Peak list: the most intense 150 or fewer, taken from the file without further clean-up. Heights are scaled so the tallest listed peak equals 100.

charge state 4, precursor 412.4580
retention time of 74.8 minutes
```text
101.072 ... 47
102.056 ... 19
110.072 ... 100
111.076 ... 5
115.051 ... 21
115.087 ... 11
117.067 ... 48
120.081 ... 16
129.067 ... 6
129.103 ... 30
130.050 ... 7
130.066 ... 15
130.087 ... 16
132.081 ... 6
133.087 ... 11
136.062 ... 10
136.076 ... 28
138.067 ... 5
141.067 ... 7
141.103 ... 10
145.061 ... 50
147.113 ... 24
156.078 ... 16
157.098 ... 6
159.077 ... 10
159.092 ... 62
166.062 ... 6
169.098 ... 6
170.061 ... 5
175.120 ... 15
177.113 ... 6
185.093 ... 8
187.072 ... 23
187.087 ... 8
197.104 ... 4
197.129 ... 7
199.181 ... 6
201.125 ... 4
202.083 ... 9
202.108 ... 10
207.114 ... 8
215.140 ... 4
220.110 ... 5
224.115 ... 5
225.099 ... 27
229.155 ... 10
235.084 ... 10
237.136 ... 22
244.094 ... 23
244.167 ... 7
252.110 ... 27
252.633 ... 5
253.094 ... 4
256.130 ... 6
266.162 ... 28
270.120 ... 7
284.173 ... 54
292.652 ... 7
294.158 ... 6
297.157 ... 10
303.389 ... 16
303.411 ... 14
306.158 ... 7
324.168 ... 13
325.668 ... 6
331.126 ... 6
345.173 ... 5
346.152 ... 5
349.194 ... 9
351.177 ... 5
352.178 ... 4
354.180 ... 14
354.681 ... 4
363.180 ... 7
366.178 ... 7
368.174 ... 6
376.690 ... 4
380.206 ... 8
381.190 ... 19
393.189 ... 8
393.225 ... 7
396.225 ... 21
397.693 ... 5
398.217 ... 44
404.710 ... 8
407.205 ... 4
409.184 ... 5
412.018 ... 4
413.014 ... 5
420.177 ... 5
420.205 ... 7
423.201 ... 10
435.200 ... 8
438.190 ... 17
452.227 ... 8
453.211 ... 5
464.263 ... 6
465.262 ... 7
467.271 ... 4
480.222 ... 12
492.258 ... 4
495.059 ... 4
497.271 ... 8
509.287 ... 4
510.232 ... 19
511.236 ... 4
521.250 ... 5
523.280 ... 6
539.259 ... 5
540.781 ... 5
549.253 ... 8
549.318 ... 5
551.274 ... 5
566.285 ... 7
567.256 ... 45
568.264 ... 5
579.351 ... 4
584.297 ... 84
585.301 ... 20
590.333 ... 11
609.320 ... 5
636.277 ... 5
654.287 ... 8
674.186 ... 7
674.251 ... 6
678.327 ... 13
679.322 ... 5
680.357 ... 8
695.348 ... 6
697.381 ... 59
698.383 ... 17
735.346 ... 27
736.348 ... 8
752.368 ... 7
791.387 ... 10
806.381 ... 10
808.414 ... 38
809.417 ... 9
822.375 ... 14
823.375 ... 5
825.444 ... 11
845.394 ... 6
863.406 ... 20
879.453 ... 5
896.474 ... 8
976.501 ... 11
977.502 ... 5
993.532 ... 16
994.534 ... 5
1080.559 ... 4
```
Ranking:
  SGGEVHSPAQLWNHK, secure, 99%
Mods: none
Precursor mass error: +4.1 ppm
Share of listed intensity explained: 66%
Backbone bonds with an ion: 13 of 14
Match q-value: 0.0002
Protein: Cytochrome c1, heme protein, mitochondrial (Cyt-c1, Q9VRL0)
Taxon: Drosophila melanogaster
Measured neutral mass: 1645.803 Da
Peptide ends: one end was not made by the enzyme
Stretches of unproven order: S1-G2
Peak assignments: 101.072 imm(Q), 102.056 imm(E), 110.072 imm(H), 111.076 imm(H) M+1, 115.051 internal GG, 117.067 a2, 129.103 y1-18, 130.087 y1-17, 141.103 internal PA-28, 145.061 b2, 147.113 y1, 157.098 internal SP-28, 159.077 internal GE-28, 159.092 imm(W), 169.098 internal PA, 185.093 internal SP, 187.072 internal GE, 197.104 internal HS-28, 202.083 b3, 224.115 internal NH-28, 225.099 internal HS, 237.136 internal VH, 244.094 internal GGE, 252.110 internal NH, 256.130 internal SPA, 266.162 y2-18, 284.173 y2, 292.652 y4^2, 297.157 internal PAQ, 306.158 internal VHS-18, 324.168 internal VHS, 331.126 b4, 349.194 y5^2, 366.178 internal EVH, 380.206 y3-18, 381.190 y3-17, 393.189 internal HSPA, 398.217 y3, 404.710 y6-17^2, 423.201 internal GEVH, 438.190 internal WNH, 453.211 internal EVHS, 497.271 y8^2, 539.259 a6, 540.781 y9^2, 551.274 internal LWNH, 566.285 y4-18, 567.256 b6, 568.264 b6 M+1, 584.297 y4, 585.301 y4 M+1, 609.320 y10^2, 636.277 b7-18, 654.287 b7, 680.357 y5-17, 697.381 y5, 698.383 y5 M+1, 808.414 y6-17, 809.417 y6-17 M+1, 822.375 b9, 823.375 b9 M+1, 825.444 y6, 879.453 y7-17, 896.474 y7, 976.501 y8-17, 977.502 y8-17 M+1, 993.532 y8, 994.534 y8 M+1, 1080.559 y9

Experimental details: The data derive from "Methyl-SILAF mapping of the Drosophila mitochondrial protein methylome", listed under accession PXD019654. Species: Drosophila melanogaster. Digestion was done with trypsin. How were the ions fragmented? By HCD.